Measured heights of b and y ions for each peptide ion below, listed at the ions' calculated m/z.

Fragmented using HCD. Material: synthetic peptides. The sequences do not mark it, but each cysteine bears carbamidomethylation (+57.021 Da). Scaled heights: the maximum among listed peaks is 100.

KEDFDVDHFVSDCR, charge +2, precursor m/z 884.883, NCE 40
175.119 <47> [y1]
335.150 <100> [y2]
373.172 <7> [b3]
537.209 <12> [y4]
635.267 <8> [b5]
636.277 <16> [y5]
783.345 <15> [y6]
920.404 <29> [y7]
1035.431 <9> [y8]
1134.500 <5> [y9]

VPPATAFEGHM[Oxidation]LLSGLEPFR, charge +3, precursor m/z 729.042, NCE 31
175.119 <4> [y1]
197.128 <45> [b2]
294.181 <2> [b3]
322.187 <1> [y2]
365.218 <2> [b4]
403.214 <1> [y7^2+]
419.240 <23> [y3]
504.251 <1> [b10^2+]
537.303 <1> [b6]
548.283 <7> [y4]
577.769 <2> [b11^2+]
589.816 <1> [y10^2+]
634.311 <2> [b12^2+]
658.345 <5> [y11^2+]
661.367 <3> [y5]
686.856 <6> [y12^2+]
718.388 <18> [y6]
751.377 <2> [y13^2+]
805.420 <41> [y7]
824.911 <4> [y14^2+]
860.430 <6> [y15^2+]
910.954 <11> [y16^2+]
918.504 <19> [y8]
946.472 <9> [y17^2+]
994.999 <100> [y18^2+]
1007.495 <1> [b10]
1031.588 <15> [y9]
1043.525 <6> [y19^2+]
1178.624 <6> [y10]
1315.683 <1> [y11]
1372.704 <4> [y12]
1501.747 <2> [y13]
1648.815 <2> [y14]

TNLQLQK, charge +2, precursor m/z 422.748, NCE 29
147.113 <55> [y1]
216.098 <96> [b2]
275.171 <37> [y2]
315.203 <4> [y5^2+]
329.182 <33> [b3]
388.255 <67> [y3]
457.241 <6> [b4]
516.314 <43> [y4]
570.325 <4> [b5]
629.398 <100> [y5]
698.383 <4> [b6]
743.441 <35> [y6]

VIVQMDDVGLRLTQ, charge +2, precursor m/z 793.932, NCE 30
147.076 <21> [y1]
213.160 <100> [b2]
248.124 <12> [y2]
312.228 <17> [b3]
361.208 <2> [y3]
440.287 <11> [b4]
517.309 <17> [y4]
571.327 <3> [b5]
574.292 <1> [y10^2+]
613.832 <2> [b11^2+]
638.322 <3> [y11^2+]
686.354 <1> [b6]
687.415 <51> [y6]
687.856 <2> [y12^2+]
786.483 <27> [y7]
801.381 <3> [b7]
900.450 <2> [b8]
901.510 <21> [y8]
957.471 <1> [b9]
1016.537 <43> [y9]
1147.578 <55> [y10]
1226.656 <4> [b11]
1275.636 <26> [y11]
1374.705 <24> [y12]
1440.788 <2> [b13]